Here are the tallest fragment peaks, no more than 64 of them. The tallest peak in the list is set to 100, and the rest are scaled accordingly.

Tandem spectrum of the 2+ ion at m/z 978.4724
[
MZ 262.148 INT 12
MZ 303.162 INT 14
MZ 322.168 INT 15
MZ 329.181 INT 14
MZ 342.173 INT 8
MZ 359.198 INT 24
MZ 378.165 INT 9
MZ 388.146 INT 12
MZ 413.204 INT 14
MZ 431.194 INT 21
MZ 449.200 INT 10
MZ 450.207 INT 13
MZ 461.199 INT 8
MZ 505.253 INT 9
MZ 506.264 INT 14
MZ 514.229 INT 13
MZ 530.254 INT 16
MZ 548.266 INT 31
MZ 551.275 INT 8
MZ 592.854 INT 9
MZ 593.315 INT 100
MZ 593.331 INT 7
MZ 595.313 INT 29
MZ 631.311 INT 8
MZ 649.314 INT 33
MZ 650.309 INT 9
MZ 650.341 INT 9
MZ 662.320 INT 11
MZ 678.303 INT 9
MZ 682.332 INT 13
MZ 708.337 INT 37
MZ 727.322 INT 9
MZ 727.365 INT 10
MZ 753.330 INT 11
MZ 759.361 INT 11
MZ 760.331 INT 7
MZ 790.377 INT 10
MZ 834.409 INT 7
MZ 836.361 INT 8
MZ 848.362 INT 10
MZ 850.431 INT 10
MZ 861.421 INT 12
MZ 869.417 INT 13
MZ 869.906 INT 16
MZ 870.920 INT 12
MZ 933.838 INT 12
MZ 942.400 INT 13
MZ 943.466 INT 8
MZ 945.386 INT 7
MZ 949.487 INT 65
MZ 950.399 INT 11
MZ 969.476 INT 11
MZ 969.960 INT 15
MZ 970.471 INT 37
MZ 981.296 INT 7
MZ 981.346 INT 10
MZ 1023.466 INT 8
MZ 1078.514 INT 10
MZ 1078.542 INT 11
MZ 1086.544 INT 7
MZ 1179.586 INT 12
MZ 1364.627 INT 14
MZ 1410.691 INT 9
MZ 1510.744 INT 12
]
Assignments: y2 at 262.148; VTQ internal at 329.181; y3-NH3 at 342.173; y3 at 359.198; FTE internal at 378.165; b4-H2O at 431.194; b4 at 449.200; b5-H2O at 530.254; b5 at 548.266; y5 at 593.315; b6-H2O at 631.311; b6 at 649.314; y6 at 708.337; b7-H2O at 759.361; b14-H2O++ at 790.377; y15++ at 869.417; y8 at 949.487; precursor-H2O++ at 969.476; precursor-NH3++ at 969.960; y9 at 1078.514
Proposed sequence: AFTEVTQTELQDPHPSR
ID confidence: 99%
Other possibilities: none close
Formula: C84H130N24O30 | Intensity explained: 47% | Taxon: Homo sapiens | Neutral mass: 1954.930 Da

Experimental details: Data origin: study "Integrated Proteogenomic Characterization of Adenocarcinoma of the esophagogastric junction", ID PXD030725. The sample material stems from Homo sapiens. Conditions of this sample: material: esophagogastric junction tissue. For digestion, trypsin was used. Mass spectrometer: autoflex.